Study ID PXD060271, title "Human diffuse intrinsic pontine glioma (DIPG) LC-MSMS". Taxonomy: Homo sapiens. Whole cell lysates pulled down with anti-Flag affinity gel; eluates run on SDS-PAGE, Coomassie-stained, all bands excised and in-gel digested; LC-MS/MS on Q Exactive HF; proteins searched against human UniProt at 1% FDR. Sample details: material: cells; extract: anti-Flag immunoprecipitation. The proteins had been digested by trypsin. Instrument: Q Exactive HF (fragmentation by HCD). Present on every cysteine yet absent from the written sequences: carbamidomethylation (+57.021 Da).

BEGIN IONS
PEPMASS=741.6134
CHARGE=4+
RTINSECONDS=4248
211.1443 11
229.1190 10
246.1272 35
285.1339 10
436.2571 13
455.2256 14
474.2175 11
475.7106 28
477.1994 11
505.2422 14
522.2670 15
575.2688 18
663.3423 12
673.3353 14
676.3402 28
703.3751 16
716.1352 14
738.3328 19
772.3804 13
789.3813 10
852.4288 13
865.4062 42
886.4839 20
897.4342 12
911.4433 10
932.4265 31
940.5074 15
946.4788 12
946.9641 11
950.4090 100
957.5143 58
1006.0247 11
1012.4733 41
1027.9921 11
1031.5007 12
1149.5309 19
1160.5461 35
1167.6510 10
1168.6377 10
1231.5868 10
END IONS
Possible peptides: not identified
Neutral mass: 2962.424 Da